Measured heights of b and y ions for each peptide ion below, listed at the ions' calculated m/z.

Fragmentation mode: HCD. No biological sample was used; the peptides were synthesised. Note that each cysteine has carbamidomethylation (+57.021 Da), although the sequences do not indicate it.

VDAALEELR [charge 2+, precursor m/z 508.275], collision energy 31
175.119 120 y1
215.103 979 b2
286.140 619 b3
288.203 230 y2
330.190 80 y5 2+
357.177 160 b4
365.708 10 y6 2+
401.227 20 y7 2+
417.246 200 y3
470.261 30 b5
546.288 709 y4
659.372 979 y5
730.409 639 y6
801.446 999 y7
916.473 669 y8

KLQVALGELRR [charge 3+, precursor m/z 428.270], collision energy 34
175.119 210 y1
222.656 150 y3 2+
242.186 40 b2
315.688 40 y5 2+
370.245 20 b3
372.230 60 y6 2+
407.748 210 y7 2+
444.304 40 y3
457.283 330 y8 2+
469.313 20 b4
521.312 869 y9 2+
540.350 20 b5
573.347 10 y4
577.854 999 y10 2+
630.368 70 y5
743.452 30 y6
814.489 60 y7
913.558 30 y8

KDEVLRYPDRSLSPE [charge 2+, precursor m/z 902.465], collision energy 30
245.113 222 y2
332.145 55 y3
636.838 55 b10 2+
688.362 333 y6
716.383 166 y12 2+
741.425 55 b6
780.412 111 b13 2+
780.904 999 y13 2+
828.939 55 b14 2+
900.442 111 y8
1063.505 111 y9
1116.568 222 b9

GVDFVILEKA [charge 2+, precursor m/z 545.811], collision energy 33
157.097 959 b2
218.150 799 y2
272.124 999 b3
336.718 20 y6 2+
347.193 430 y3
419.193 340 b4
460.277 659 y4
518.261 140 b5
573.361 859 y5
631.345 50 b6
672.429 490 y6
819.497 270 y7
934.524 699 y8

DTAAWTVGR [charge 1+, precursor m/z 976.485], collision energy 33
175.119 230 y1
232.140 60 y2
288.119 200 b3
331.209 110 y3
359.156 300 b4
432.257 50 y4
545.235 160 b5
618.336 50 y5
646.283 90 b6
689.373 60 y6
760.410 50 y7
861.458 999 y8

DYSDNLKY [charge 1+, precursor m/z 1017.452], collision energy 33
279.098 699 b2
310.176 999 y2
366.130 500 b3
423.260 190 y3
481.157 430 b4
537.303 190 y4
595.199 719 b5
652.330 80 y5
708.284 879 b6
739.362 130 y6
902.425 140 y7